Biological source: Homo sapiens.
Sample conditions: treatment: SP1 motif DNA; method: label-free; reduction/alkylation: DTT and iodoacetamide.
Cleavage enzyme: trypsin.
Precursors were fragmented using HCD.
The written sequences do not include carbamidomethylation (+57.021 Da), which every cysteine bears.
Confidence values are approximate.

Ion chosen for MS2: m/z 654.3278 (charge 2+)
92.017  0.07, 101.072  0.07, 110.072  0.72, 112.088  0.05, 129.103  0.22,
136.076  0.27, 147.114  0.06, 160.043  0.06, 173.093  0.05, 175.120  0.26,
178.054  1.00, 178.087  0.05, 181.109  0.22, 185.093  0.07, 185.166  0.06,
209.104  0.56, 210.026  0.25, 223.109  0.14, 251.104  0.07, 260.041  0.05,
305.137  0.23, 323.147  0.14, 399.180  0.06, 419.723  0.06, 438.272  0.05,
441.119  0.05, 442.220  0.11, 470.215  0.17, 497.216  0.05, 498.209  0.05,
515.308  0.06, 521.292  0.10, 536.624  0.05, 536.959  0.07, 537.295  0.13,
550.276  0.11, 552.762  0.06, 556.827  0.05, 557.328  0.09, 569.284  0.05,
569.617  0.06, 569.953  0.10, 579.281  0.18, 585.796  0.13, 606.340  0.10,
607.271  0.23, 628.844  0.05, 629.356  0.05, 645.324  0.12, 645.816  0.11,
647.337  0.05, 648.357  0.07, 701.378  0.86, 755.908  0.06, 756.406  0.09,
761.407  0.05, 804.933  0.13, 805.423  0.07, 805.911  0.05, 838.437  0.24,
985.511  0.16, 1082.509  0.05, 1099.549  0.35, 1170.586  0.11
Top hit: HANFHPGMLQR 0.99
Modified residues: none
Molecular formula: C57H86N20O14S
Monoisotopic mass: 1306.6353 Da
Mass error: +4.4 ppm
Matched intensity: 55%
Backbone bonds with an ion: 6 of 10
Protein match: Krueppel-like factor 13 (KLF13, Q9Y2Y9)
Residues: 249-259
Organism: Homo sapiens
Neutral mass: 1306.641 Da
Matched peaks:
101.072,immonium Q
110.072,immonium H
112.088,immonium R-NH3
175.120,y1
181.109,a2
209.104,b2
305.137,b3-H2O
323.147,b3
399.180,int. NFH
419.723,y7++
442.220,a4
470.215,b4
550.276,y9++
579.281,a5
585.796,y10++
607.271,b5
645.324,precursor-H2O++
645.816,precursor-NH3++
701.378,y6
838.437,y7
985.511,y8
1099.549,y9
1170.586,y10